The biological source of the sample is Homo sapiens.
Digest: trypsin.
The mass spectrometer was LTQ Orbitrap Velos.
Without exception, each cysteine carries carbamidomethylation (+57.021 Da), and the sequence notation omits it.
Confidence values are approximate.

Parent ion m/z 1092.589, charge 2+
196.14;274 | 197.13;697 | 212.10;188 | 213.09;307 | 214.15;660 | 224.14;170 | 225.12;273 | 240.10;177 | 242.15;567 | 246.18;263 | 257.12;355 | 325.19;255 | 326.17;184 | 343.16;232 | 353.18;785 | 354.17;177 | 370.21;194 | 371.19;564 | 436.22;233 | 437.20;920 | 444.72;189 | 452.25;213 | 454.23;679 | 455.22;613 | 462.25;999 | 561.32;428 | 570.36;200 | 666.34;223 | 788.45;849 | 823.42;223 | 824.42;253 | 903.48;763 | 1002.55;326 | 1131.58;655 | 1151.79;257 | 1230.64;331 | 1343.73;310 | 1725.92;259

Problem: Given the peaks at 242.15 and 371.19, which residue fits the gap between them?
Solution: Measured gap 129.04 versus residue mass 129.04: a match to glutamate (E).

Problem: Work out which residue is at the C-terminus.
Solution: Lysine [K].

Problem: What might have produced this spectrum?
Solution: QIETLQQLVEVDGGIVSEVK
Match confidence: 0.99
Alternatives: n/a

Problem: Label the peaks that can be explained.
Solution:
246.18 y(2)
462.25 y(4)
561.32 y(5)
788.45 y(8)
903.48 y(9)
1002.55 y(10)
1131.58 y(11)
1230.64 y(12)
1343.73 y(13)
242.15 b(2)
371.19 b(3)
224.14 b(2)-H2O
225.12 b(2)-NH3
353.18 b(3)-H2O
354.17 b(3)-NH3
454.23 b(4)-H2O
455.22 b(4)-NH3
823.42 b(7)-H2O
824.42 b(7)-NH3
214.15 a(2)
257.12 internal-QQ
370.21 internal-LQQ

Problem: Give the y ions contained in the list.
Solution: y2, y4, y5, y8, y9, y10, y11, y12 and y13.

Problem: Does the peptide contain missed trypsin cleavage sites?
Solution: No, none.

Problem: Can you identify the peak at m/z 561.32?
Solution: Peak m/z 561.32 -> y(5): the last 5 residues (VSEVK), charge 1+.

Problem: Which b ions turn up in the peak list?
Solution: b2 and b3.